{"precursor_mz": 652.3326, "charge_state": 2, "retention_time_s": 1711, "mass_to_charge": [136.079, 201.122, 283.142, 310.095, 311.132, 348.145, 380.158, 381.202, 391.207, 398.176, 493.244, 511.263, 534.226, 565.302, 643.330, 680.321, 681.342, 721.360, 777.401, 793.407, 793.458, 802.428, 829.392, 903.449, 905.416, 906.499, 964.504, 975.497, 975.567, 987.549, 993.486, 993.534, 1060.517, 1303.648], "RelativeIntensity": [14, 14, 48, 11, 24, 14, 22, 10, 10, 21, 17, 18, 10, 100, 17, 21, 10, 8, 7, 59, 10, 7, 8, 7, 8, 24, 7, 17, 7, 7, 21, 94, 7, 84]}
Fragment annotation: 136.079 -> Y immonium | 201.122 -> y2-NH3 | 283.142 -> a2 | 380.158 -> b3-H2O | 398.176 -> b3 | 493.244 -> b4-H2O | 511.263 -> b4 | 565.302 -> y5 | 643.330 -> parent-H2O++ | 680.321 -> y6 | 721.360 -> b6-H2O | 793.407 -> y7 | 906.499 -> y8 | 975.497 -> y9-H2O | 993.534 -> y9
Match: FYSLLDPSYAK [0.99]
Mods: none
Elemental formula: C63H90N12O18
Share of listed intensity explained: 65%
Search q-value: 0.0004
Taxon: Mus musculus
Order taken from the database: F1-Y2, P7-K11

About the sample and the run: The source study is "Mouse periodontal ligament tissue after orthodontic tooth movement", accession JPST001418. Organism of origin: Mus musculus. The sample: strain: C57BL/6J; material: periodontal ligament, mesial side (compression); treatment: none (contralateral control molar); time: 14 days. For digestion, trypsin was used. Mass spectrometer: TripleTOF 5600.